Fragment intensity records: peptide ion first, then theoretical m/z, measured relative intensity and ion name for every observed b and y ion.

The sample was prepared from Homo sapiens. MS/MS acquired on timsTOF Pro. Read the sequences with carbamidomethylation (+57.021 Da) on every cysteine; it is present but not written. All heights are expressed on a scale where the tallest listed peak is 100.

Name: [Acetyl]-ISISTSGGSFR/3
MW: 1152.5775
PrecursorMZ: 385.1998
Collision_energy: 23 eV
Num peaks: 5
243.134 100 b2
356.218 95 b3
523.262 87 y5
610.294 86 y6
798.374 88 y8

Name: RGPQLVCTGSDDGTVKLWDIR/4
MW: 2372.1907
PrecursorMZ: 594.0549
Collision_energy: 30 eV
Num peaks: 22
288.203 44 y2
403.230 48 y3
439.241 80 b4
544.317 42 y9^2
552.325 92 b5
589.309 74 y4
601.830 69 y10^2
651.394 53 b6
659.344 48 y11^2
702.393 26 y5
702.859 60 y12^2
731.370 55 y13^2
781.894 100 y14^2
811.424 35 b7
830.488 25 y6
861.909 40 y15^2
911.444 47 y16^2
929.557 50 y7
969.493 28 b9
1030.604 45 y8
1087.626 37 y9
1461.733 27 y13

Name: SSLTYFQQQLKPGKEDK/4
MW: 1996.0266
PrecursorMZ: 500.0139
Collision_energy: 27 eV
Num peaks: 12
262.140 80 y2
337.179 83 y6^2
389.203 69 b4
391.182 58 y3
457.769 23 y8^2
519.277 51 y4
585.828 27 y10^2
649.857 59 y11^2
673.352 100 y6
801.446 68 y7
804.923 56 y13^2
914.531 30 y8

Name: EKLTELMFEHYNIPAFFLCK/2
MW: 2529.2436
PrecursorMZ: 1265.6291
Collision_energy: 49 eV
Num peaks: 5
307.143 100 y2
567.296 79 y4
714.403 100 b6
882.454 53 y7
1272.645 60 y10

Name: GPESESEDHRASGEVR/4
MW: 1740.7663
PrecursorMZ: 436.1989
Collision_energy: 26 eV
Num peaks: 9
274.187 67 y2
371.156 47 b4
456.244 60 y8^2
547.283 26 y5
618.321 36 y6
621.795 82 y11^2
686.316 75 y12^2
729.832 100 y13^2
794.353 67 y14^2

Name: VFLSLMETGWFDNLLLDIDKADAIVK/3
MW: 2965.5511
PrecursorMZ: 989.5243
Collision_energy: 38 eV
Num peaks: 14
430.302 39 y4
447.260 66 b4
545.329 54 y5
560.344 20 b5
691.385 71 b6
744.461 45 y7
820.427 84 b7
828.464 59 y15^2
901.999 26 y16^2
921.475 27 b8
978.496 15 b9
995.038 65 y17^2
1023.549 100 y18^2
1138.594 57 y20^2

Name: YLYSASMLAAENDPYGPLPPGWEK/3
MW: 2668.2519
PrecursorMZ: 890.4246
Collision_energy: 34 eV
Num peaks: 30
276.155 32 y2
277.155 50 b2
357.184 58 y6^2
440.218 36 b3
462.235 40 y3
462.253 45 y8^2
490.764 18 y9^2
519.256 33 y4
527.250 32 b4
598.287 36 b5
616.309 27 y5
620.822 51 y11^2
685.319 28 b6
713.362 100 y6
735.357 34 y13^2
816.360 41 b7
826.446 25 y7
835.396 9 y15^2
923.499 19 y8
927.457 41 y17^2
929.444 33 b8
980.520 5 y9
1000.481 28 b9
1071.518 43 b10
1143.583 34 y10
1200.561 21 b11
1314.604 8 b12
1429.630 4 b13
1669.786 14 y15
1689.746 24 b15

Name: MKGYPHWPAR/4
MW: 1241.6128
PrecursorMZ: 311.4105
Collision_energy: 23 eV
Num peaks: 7
317.164 28 b3
333.677 100 y5^2
343.209 46 y3
480.228 28 b4
492.246 25 y8^2
529.288 43 y4
666.347 31 y5

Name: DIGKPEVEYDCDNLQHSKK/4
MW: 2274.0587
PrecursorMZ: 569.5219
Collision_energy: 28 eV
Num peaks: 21
229.118 39 b2
275.208 64 y2
314.182 18 y5^2
362.240 88 y3
427.746 37 y7^2
499.299 70 y4
511.287 44 b5
516.256 46 b9^2
565.275 97 y9^2
622.788 98 y10^2
627.357 64 y5
640.330 58 b6
704.320 83 y11^2
739.398 100 b7
740.441 45 y6
768.841 42 y12^2
818.375 51 y13^2
854.484 69 y7
868.441 41 b8
882.896 64 y14^2
931.423 33 y15^2

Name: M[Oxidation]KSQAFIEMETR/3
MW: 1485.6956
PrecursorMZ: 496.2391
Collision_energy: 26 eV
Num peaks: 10
276.167 34 y2
405.209 60 y3
491.228 27 b4
536.250 55 y4
562.265 92 b5
665.292 48 y5
709.334 31 b6
778.376 100 y6
822.418 56 b7
951.460 30 b8